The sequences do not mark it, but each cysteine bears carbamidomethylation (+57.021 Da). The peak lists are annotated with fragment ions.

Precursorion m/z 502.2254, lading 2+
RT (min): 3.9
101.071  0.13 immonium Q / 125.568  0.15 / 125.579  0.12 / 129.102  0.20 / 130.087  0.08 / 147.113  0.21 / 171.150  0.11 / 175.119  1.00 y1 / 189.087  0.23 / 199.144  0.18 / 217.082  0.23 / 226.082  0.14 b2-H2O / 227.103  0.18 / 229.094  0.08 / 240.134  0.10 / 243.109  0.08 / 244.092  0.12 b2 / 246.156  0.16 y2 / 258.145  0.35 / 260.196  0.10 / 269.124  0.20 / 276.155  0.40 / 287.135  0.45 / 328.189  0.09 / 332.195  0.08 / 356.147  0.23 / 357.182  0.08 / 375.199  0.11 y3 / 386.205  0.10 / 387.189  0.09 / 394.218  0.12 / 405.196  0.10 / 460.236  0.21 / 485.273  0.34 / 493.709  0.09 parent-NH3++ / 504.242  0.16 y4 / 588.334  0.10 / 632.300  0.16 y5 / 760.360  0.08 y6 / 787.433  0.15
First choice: ENQQEEAR (99%)
Mods: none; Chemical formula: C38H62N14O18; Calculated monoisotopic mass: 1002.4367 Da; Mass error: -0.4 ppm; Matched intensity: 29%; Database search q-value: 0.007; Species: Homo sapiens; Measured neutral mass: 1002.436 Da; Stretches of unproven order: E1-N2

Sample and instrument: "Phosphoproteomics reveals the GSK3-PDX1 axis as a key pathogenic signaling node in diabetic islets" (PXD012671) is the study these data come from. Species listed for the study: Homo sapiens and Mus musculus. Sample details: material: pancreatic islets. Digestion was done with trypsin. Instrument = Q Exactive; fragmentation = HCD.